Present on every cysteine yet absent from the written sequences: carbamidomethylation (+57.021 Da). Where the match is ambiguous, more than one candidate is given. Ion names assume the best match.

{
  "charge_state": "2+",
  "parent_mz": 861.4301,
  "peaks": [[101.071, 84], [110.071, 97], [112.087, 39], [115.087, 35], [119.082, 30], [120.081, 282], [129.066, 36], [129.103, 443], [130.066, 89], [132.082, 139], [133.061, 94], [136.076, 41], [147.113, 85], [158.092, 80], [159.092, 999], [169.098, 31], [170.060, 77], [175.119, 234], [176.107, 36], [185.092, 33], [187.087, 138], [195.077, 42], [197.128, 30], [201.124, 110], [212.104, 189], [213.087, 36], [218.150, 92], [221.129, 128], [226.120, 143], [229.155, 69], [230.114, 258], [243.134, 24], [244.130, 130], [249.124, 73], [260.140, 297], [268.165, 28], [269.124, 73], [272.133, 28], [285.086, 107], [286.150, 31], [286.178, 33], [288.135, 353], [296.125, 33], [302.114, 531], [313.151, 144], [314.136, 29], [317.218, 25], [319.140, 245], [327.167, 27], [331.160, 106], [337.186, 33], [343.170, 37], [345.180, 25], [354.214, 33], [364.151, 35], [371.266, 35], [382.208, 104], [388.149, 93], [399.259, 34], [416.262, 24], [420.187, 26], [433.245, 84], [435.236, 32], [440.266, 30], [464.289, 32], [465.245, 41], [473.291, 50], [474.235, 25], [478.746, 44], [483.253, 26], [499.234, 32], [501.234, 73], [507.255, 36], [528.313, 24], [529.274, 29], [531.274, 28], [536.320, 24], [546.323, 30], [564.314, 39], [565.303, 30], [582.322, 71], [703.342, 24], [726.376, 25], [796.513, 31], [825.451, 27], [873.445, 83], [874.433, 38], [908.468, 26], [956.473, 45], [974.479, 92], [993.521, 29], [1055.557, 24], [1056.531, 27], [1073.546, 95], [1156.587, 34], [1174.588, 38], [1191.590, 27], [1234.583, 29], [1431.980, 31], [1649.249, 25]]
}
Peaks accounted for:
| m/z | ion |
|---|---|
| 133.061 | y1 +N |
| 319.140 | y2 +W |
| 420.187 | y3 +T |
| 249.124 | b2 +FT |
| 364.151 | b3 +D |
| 703.342 | b6 +KPN |
| 873.445 | b8 +GL |
| 974.479 | b9 +T |
| 1073.546 | b10 +V |
| 1174.588 | b11 +T |
| 302.114 | y2-NH3 |
| 474.235 | b4-H2O |
| 956.473 | b9-H2O |
| 478.746 | b9-H2O^2 |
| 1055.557 | b10-H2O |
| 1056.531 | b10-NH3 |
| 1156.587 | b11-H2O |
| 221.129 | a2 |
| 269.124 | internal PNG |
| 313.151 | internal TQT-H2O |
| 331.160 | internal TQT |
| 382.208 | internal PNGL |
| 483.253 | internal PNGLT |
| 582.322 | internal PNGLTV |
| 101.071 | immonium Q |
| 120.081 | immonium F |
| 159.092 | immonium W |
ID: FTDKPNGLTVTQTWN
Assignment confidence: 99%
Modified residues: none | Molecular formula: C77H116N20O25 | Monoisotopic mass: 1720.8420 Da | Share of listed intensity explained: 42% | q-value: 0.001 | Protein match: Mitochondrial outer membrane protein porin (B7H23.070, P07144) | Protein positions: 61-75 | Species: Neurospora crassa | Precursor neutral mass: 1720.846 Da

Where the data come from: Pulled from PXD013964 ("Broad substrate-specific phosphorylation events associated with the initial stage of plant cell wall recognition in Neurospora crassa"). The biological material was derived from Neurospora crassa. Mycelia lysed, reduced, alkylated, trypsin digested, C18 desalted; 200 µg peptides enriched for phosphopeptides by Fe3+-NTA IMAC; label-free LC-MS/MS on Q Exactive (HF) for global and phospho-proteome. Conditions of this sample: strain: FGSC 2489; genotype: wild type; medium: Vogel's salts, pre-grown on 2% sucrose; treatment: cellobiose; dose: 0.5%; time: 2 minute. Protease used: trypsin.